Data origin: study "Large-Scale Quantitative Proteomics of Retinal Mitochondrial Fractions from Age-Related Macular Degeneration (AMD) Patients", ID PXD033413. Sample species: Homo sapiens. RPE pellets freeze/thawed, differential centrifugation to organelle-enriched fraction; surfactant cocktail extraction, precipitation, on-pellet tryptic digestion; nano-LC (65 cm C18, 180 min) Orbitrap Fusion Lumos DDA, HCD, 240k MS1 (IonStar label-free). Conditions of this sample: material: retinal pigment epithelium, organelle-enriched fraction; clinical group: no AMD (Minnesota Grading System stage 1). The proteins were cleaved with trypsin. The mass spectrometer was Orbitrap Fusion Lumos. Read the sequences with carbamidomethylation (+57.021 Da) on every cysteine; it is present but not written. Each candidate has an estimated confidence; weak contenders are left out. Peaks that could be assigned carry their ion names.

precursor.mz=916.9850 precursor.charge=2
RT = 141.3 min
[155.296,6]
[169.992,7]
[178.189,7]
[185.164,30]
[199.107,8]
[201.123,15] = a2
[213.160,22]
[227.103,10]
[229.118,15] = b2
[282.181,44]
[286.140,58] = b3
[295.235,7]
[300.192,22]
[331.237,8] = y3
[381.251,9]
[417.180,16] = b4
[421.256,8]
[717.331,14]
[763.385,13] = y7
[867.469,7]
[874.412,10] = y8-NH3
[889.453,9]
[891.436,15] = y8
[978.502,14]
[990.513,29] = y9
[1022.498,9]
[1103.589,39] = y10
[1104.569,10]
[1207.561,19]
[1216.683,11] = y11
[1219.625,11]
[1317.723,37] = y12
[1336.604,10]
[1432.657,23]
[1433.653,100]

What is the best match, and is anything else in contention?
DLGMVTILVQDTDTALK
Match confidence: near certain

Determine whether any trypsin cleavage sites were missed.
Zero.

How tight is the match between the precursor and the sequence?
m/z calculated: 916.9873. Resulting error: -2.5 ppm.

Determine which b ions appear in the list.
b2, b3 and b4.